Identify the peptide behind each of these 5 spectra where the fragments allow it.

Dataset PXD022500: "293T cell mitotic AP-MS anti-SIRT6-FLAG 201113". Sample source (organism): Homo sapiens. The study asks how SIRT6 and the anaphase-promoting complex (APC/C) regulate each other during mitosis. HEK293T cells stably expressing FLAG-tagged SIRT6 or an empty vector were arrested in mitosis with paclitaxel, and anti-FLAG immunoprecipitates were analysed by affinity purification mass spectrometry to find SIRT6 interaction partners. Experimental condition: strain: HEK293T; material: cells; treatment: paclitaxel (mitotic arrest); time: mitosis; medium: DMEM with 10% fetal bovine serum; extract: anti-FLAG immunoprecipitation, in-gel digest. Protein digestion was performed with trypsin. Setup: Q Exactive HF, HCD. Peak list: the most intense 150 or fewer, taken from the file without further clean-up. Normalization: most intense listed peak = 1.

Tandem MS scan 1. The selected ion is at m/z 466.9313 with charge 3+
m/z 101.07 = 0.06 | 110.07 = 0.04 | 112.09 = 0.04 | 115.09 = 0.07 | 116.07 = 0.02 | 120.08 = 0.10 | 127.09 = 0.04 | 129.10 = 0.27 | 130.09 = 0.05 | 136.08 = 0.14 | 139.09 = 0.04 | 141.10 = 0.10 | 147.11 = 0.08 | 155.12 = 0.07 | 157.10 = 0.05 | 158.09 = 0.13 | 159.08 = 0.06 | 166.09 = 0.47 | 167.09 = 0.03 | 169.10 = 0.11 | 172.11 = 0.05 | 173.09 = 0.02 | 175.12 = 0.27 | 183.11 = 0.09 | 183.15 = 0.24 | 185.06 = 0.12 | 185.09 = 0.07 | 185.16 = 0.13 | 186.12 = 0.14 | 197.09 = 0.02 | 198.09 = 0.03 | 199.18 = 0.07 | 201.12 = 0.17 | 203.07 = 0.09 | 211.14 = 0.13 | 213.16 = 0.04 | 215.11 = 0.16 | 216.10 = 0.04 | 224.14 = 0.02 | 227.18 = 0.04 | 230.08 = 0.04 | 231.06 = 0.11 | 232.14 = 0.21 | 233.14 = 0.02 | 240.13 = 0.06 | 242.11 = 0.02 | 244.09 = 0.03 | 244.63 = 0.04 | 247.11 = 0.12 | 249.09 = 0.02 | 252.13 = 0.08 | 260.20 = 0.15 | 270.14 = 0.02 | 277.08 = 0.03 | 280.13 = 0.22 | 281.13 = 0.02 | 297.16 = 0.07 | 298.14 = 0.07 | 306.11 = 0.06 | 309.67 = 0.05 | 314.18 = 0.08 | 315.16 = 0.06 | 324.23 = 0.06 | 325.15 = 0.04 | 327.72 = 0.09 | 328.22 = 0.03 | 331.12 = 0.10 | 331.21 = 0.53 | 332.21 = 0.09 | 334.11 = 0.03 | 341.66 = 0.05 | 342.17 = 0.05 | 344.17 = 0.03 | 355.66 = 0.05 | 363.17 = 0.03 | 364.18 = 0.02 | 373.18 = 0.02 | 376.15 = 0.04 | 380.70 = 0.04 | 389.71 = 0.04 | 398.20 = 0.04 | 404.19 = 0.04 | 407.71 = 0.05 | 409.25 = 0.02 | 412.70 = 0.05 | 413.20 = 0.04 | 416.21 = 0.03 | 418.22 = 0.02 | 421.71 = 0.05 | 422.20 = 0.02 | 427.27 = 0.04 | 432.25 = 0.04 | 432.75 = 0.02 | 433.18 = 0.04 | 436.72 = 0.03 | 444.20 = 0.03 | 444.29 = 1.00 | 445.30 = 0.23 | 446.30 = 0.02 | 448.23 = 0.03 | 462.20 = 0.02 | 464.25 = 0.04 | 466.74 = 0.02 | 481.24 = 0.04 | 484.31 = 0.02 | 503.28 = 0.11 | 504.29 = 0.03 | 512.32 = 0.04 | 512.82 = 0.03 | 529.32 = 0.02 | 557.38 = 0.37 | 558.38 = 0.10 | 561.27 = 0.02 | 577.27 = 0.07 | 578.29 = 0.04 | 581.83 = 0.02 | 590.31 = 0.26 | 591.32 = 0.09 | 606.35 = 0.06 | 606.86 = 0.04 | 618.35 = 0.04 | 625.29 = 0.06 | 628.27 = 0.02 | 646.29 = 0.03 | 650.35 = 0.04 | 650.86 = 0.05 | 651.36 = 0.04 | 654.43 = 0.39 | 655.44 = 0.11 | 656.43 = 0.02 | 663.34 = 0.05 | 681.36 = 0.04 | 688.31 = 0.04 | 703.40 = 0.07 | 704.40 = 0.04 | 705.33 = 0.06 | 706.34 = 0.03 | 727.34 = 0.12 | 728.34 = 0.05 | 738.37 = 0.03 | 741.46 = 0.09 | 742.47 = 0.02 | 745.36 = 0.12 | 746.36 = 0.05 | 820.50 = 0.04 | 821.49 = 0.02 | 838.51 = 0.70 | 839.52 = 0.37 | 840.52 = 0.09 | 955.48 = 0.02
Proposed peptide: VM[+15.9949]EK[+57.0215]PSPLLVGR
Posterior probability: 0.70
Neutral mass: 1397.772 Da
Identified fragments:
immonium R-17: 112.09
VG-28 internal: 129.10
VG internal: 157.10
y1-17: 158.09
y1: 175.12
b2-64: 183.11
PL-28 internal: 183.15
PS internal: 185.09
LV-28 internal: 185.16
LL-28 internal: 199.18
PL internal: 211.14
LV internal: 213.16
y2-17: 215.11
LL internal: 227.18
y2: 232.14
y2 13C: 233.14
b2: 247.11
M[+15.9949]E-28 internal: 249.09
M[+15.9949]E internal: 277.08
EK[+57.0215]-18 internal: 297.16
y3-17: 314.18
EK[+57.0215] internal: 315.16
PLL internal: 324.23
y6^2+: 327.72
y6^2+ 13C: 328.22
y3: 331.21
y3 13C: 332.21
b6^2+: 373.18
b3: 376.15
b7-18^2+: 412.70
b7-18^2+ 13C: 413.20
b7^2+: 421.71
y4-17: 427.27
y4: 444.29
y4 13C: 445.30
y4 13C2: 446.30
M[+15.9949]EK[+57.0215] internal: 462.20
y9^2+: 512.32
y9^2+ 13C: 512.82
y5: 557.38
y5 13C: 558.38
b4: 561.27
y11-64^2+: 618.35
y11^2+: 650.35
y11^2+ 13C: 650.86
y11^2+ 13C2: 651.36
y6: 654.43
y6 13C: 655.44
y6 13C2: 656.43
b6-64: 681.36
b6-18: 727.34
b6-18 13C: 728.34
y7: 741.46
y7 13C: 742.47
b6: 745.36
b6 13C: 746.36
y8-18: 820.50
y8: 838.51
y8 13C: 839.52
y8 13C2: 840.52

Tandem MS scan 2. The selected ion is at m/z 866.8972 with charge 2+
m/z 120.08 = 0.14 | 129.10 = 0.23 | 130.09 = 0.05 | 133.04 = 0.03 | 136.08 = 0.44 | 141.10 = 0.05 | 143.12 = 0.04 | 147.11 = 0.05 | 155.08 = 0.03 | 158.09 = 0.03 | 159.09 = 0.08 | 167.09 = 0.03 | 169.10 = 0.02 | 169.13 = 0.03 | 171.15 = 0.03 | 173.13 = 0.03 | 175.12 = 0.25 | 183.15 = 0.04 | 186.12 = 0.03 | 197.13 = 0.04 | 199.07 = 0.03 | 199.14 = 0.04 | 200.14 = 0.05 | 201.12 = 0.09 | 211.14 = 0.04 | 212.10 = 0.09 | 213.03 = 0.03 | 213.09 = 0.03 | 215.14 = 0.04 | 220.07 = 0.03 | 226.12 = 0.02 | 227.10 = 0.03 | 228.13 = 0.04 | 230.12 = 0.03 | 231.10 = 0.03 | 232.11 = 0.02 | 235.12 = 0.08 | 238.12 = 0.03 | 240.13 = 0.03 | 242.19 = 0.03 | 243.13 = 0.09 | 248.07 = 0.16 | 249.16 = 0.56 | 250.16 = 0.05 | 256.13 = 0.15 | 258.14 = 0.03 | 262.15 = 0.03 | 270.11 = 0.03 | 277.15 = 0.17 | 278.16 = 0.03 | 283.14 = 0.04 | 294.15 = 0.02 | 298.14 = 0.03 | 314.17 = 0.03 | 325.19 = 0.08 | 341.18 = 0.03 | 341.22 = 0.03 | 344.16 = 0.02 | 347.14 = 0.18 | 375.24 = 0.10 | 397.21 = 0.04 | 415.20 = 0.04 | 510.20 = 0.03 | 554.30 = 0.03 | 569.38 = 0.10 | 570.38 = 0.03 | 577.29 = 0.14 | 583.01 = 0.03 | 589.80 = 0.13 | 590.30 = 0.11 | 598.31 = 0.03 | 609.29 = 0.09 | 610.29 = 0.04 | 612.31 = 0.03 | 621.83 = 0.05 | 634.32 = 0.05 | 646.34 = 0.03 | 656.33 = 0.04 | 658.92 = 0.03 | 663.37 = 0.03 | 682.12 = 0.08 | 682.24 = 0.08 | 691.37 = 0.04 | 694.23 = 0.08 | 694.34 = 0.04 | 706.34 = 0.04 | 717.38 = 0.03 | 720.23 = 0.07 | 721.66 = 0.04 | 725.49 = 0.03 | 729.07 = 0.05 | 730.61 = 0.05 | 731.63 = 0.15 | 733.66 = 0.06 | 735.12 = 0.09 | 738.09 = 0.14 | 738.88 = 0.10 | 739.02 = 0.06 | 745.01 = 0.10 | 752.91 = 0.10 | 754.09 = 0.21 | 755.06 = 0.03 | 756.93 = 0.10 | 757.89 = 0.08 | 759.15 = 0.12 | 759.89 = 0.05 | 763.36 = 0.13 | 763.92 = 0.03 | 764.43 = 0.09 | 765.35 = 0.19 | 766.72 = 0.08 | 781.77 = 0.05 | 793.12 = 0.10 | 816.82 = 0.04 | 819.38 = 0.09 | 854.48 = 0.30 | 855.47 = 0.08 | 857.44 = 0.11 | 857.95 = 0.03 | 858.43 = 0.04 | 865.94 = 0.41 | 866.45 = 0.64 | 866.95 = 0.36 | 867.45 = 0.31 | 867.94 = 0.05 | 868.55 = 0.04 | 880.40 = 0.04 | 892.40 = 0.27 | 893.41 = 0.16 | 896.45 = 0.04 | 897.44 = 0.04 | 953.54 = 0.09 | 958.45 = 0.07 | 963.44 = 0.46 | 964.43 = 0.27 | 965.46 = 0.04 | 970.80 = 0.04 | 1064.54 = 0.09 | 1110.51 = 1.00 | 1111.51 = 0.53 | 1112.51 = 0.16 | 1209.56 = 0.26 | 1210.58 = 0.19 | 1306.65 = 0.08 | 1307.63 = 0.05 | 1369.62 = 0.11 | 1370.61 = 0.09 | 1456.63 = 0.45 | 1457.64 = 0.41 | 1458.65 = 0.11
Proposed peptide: YISC[+57.0215]VFAEE[+57.0215]SDLSR
Posterior probability: 0.45
Close rivals: YISC[+57.0215]VFAEESD[+57.0215]LSR (0.20); YISC[+57.0215]VFAE[+57.0215]ESDLSR (0.10)
The fragments leave the site open.
Neutral mass: 1731.780 Da
Identified fragments, assuming the first:
immonium F: 120.08
immonium C(cam): 133.04
immonium Y: 136.08
y1-17: 158.09
IS-28 internal: 173.13
y1: 175.12
IS internal: 201.12
SC[+57.0215]-28 internal: 220.07
SC[+57.0215] internal: 248.07
a2: 249.16
a2 13C: 250.16
y2: 262.15
b2: 277.15
b2 13C: 278.16
SC[+57.0215]V internal: 347.14
y3: 375.24
y5: 577.29
y6: 763.36
y7: 892.40
y7 13C: 893.41
y8: 963.44
y8 13C: 964.43
y9: 1110.51
y9 13C: 1111.51
y9 13C2: 1112.51
y10: 1209.56
y11: 1369.62
y12: 1456.63
y12 13C: 1457.64
y12 13C2: 1458.65

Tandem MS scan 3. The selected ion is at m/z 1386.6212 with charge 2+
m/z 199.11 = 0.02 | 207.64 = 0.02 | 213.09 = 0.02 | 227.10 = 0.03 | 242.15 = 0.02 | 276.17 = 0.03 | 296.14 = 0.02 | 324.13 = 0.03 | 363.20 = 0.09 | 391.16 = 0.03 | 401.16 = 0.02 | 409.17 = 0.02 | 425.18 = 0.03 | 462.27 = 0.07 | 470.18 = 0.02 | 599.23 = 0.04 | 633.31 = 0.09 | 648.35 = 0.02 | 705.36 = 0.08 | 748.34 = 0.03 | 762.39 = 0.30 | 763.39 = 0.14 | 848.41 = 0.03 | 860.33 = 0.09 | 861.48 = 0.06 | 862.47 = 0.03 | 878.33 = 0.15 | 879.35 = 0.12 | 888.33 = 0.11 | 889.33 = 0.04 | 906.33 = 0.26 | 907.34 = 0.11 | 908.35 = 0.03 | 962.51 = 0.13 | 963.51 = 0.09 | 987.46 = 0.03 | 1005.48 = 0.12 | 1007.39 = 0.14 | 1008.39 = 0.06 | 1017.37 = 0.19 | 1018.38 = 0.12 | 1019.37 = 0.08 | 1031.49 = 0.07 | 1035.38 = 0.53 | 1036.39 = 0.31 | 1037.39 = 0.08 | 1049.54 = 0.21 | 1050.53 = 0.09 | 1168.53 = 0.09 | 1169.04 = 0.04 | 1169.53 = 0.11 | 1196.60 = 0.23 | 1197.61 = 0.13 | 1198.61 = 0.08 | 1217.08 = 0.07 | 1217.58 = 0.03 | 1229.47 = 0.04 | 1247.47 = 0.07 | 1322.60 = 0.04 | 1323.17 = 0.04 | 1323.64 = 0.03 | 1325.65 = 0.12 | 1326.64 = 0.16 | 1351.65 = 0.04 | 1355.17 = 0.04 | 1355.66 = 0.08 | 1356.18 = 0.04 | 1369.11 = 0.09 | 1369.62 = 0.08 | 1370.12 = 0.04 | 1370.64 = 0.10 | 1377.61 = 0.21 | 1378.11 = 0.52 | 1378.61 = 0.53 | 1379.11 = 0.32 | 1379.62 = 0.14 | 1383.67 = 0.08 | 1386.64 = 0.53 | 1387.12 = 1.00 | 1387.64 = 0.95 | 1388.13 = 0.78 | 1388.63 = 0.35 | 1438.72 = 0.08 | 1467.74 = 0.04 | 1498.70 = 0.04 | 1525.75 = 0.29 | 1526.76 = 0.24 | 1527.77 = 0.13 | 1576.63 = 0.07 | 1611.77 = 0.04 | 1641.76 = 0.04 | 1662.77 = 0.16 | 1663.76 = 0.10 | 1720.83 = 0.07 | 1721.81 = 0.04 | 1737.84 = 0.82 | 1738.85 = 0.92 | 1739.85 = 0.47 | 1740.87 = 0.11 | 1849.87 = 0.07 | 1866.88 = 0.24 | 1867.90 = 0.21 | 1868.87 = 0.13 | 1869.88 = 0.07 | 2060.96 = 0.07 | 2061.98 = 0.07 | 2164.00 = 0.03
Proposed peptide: E[+14.0157]SGYC[+57.0215]TGHEPDSLEFSTVGGWVSTR
Posterior probability: 0.80
Neutral mass: 2771.228 Da
Identified fragments:
EP-28 internal: 199.11
b2-18: 213.09
EP internal: 227.10
y2: 276.17
TGH internal: 296.14
GHE internal: 324.13
y3: 363.20
TGHE internal: 425.18
y4: 462.27
y5: 648.35
y6: 705.36
y7: 762.39
y7 13C: 763.39
b8-18: 888.33
b8-18 13C: 889.33
b8: 906.33
y9: 962.51
y9 13C: 963.51
a9: 1007.39
a9 13C: 1008.39
b9-18: 1017.37
b9-18 13C: 1018.38
b9: 1035.38
b9 13C: 1036.39
b9 13C2: 1037.39
y10: 1049.54
y10 13C: 1050.53
y11: 1196.60
y11 13C: 1197.61
y11 13C2: 1198.61
b11: 1247.47
y12: 1325.65
y12 13C: 1326.64
p-18^2+: 1377.61
p-17^2+: 1378.11
p-17^2+ 13C: 1378.61
p-17^2+ 13C2: 1379.11
p-17^2+ 13C3: 1379.62
y13: 1438.72
y14: 1525.75
y14 13C: 1526.76
y14 13C2: 1527.77
b14: 1576.63
y16-17: 1720.83
y16: 1737.84
y16 13C: 1738.85
y16 13C2: 1739.85
y16 13C3: 1740.87
y17-17: 1849.87
y17: 1866.88
y19: 2060.96

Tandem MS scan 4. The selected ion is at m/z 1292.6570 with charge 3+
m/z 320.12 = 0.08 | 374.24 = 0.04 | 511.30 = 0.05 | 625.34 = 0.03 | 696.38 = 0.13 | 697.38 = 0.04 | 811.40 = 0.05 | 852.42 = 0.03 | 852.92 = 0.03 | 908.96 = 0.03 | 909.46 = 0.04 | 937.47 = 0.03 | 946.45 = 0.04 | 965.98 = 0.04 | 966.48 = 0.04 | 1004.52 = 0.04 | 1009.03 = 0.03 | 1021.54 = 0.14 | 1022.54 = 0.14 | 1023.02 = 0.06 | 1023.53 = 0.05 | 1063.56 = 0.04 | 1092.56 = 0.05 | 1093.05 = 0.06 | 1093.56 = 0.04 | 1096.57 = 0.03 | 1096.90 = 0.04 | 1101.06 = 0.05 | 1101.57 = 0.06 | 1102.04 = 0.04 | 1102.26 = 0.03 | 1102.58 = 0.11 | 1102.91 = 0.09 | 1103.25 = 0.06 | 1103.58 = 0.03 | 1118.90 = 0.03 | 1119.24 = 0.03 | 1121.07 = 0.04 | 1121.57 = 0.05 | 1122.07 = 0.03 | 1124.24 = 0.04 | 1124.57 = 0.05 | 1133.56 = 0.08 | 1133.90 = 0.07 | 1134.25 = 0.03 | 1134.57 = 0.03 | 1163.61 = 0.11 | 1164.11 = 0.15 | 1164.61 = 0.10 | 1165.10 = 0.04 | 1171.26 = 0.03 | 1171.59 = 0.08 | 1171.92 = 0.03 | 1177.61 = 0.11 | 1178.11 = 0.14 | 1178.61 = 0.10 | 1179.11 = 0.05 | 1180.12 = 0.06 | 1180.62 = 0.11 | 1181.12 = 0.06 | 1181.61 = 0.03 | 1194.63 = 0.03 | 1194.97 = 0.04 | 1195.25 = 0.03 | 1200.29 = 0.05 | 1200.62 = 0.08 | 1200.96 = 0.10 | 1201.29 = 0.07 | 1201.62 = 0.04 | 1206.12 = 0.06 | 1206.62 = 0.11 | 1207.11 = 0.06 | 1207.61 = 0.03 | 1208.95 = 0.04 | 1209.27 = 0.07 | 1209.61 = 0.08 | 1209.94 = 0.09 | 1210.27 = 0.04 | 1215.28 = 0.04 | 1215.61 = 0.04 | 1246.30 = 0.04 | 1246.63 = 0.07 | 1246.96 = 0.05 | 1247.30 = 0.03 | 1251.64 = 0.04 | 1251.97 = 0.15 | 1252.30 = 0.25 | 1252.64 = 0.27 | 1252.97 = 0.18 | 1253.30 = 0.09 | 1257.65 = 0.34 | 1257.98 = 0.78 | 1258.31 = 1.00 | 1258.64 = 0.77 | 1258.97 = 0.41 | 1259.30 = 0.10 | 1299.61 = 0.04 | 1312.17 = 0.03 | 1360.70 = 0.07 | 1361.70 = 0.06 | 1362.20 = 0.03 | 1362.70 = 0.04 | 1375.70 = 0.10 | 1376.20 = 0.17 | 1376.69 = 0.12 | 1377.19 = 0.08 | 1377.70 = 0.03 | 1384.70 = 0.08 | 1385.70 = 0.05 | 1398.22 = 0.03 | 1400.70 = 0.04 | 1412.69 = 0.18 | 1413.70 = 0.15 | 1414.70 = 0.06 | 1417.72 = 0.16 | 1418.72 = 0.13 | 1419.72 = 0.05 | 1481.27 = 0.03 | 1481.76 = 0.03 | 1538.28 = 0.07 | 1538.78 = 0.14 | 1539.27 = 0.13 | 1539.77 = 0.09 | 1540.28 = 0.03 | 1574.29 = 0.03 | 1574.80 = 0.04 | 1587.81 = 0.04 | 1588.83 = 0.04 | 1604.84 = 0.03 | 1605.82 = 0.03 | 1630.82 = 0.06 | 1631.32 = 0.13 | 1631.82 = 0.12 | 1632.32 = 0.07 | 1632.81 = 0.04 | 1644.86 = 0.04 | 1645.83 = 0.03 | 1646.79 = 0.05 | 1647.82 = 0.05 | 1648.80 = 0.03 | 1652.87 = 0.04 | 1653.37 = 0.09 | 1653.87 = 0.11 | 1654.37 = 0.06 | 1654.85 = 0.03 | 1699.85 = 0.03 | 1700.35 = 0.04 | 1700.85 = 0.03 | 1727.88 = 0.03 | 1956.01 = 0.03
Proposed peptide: unidentified
Neutral mass: 3874.949 Da

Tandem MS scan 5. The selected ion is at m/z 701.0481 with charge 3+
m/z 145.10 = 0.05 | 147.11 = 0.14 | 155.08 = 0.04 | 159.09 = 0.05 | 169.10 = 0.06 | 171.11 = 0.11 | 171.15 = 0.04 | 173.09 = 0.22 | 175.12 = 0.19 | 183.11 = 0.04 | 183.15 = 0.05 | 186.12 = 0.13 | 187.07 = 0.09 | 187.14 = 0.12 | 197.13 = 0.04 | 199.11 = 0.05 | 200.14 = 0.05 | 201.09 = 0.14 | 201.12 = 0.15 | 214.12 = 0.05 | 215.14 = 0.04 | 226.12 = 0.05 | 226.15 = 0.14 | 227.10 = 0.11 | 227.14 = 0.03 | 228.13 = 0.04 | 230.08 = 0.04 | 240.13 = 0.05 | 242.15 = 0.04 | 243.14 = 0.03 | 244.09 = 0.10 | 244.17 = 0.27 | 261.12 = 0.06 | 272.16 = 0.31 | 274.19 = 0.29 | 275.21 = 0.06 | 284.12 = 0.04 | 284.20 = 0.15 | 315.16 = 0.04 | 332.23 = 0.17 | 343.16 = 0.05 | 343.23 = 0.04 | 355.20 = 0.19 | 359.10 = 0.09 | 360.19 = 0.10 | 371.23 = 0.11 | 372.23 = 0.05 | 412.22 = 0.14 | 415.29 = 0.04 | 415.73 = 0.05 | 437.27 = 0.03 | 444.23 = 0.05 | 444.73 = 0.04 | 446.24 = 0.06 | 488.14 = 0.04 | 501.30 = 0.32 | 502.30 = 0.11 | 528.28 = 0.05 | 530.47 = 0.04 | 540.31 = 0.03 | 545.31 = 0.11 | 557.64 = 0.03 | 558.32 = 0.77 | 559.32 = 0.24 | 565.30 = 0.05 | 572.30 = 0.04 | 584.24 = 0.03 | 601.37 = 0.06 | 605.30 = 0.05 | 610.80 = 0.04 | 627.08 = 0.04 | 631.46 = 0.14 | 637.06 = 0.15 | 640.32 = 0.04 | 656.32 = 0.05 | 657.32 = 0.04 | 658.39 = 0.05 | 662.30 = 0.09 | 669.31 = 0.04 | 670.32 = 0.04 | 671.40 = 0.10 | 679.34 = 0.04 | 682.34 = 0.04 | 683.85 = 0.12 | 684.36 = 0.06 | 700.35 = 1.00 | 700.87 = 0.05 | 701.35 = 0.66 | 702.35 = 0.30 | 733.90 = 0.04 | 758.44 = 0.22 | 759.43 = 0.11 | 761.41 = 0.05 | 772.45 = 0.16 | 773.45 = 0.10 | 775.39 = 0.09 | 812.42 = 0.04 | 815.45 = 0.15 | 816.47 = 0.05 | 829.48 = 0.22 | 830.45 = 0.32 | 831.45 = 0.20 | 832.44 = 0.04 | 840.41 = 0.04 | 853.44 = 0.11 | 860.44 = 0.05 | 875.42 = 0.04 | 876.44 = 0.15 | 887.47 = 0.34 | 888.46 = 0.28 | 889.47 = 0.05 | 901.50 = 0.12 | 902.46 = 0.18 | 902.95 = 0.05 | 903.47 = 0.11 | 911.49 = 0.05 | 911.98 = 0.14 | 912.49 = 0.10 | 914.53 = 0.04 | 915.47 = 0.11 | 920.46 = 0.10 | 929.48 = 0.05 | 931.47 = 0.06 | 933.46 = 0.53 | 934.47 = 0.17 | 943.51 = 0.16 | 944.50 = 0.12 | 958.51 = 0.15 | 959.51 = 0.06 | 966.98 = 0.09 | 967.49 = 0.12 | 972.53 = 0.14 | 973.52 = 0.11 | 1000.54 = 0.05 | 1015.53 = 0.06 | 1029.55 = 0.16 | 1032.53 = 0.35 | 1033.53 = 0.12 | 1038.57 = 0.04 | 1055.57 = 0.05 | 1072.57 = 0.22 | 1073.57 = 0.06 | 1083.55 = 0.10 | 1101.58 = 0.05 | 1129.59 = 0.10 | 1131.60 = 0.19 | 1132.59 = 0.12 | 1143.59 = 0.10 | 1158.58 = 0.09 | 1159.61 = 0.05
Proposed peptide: K[+57.0215]PYVLNDLEAEASLPEKK
Posterior probability: 0.70
Close rivals: [+57.0215]-KPYVLNDLEAEASLPEKK (0.05)
The fragments leave the site open.
Neutral mass: 2100.122 Da
Identified fragments, assuming the first:
y1: 147.11
y4-18^2+: 242.15
y2: 275.21
b7^2+: 444.23
b7^2+ 13C: 444.73
b3: 446.24
y4: 501.30
y4 13C: 502.30
b4-17: 528.28
b4: 545.31
b9^2+: 565.30
b11-18^2+: 656.32
b5: 658.39
b6: 772.45
b6 13C: 773.45
b7: 887.47
y8: 901.50
y17^2+: 958.51
y9: 972.53
b8: 1000.54
y10-18: 1083.55
y10: 1101.58
b9: 1129.59